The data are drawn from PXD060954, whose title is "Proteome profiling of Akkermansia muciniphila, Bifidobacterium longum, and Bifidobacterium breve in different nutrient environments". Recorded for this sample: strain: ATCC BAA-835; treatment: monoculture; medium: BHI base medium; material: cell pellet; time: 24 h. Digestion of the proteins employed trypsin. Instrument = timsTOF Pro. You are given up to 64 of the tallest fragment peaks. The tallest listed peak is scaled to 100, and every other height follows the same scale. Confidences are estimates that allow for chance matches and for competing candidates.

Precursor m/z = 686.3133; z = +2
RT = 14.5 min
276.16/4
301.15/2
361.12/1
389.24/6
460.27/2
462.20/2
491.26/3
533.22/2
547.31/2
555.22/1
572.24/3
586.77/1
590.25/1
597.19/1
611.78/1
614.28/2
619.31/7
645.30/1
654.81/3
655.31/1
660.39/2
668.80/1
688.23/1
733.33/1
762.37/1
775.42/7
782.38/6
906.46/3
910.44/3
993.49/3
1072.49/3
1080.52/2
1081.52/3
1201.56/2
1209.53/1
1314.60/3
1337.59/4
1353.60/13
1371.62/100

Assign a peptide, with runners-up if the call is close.
1. GSM(+15.99)SSMDLSAIEK	90%

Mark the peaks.
276.16	y2
389.24	y3
460.27	y4
547.31	y5
660.39	y6
775.42	y7
906.46	y8
993.49	y9
1080.52	y10
614.28	y11^2
1314.60	y12
597.19	b6
1209.53	y11-H2O
361.12	b4-H2O

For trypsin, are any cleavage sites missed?
No missed sites.

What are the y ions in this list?
y2, y3, y4, y5, y6, y7, y8, y9, y10, y11 and y12.